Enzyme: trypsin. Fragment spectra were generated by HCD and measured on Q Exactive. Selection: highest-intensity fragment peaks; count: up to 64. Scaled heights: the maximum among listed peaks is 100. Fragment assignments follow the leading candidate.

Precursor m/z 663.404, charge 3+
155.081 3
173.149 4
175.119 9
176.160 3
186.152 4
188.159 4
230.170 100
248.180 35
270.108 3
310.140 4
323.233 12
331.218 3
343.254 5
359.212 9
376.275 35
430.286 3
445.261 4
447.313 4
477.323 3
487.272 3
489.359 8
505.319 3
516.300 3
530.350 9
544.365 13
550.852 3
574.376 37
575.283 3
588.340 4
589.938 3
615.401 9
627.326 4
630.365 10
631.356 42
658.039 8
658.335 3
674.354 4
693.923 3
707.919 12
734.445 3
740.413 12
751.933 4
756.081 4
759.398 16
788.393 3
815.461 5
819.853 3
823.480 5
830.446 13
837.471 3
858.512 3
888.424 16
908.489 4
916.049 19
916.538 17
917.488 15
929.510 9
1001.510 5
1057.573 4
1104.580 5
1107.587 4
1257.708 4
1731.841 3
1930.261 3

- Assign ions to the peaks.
  intact tag 230.170, b1 343.254, y1 376.275, b2 430.286, y2 477.323, y5^2 530.350, y3 574.376, y7^2 615.401, b4 630.365, b9^2 707.919, y11^2 823.480, b6 830.446, b7 929.510, b8 1057.573

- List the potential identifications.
  (tmt)-LSAEEAVQK(tmt)PTK(tmt)
Certainty: 0.99

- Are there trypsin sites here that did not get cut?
  No.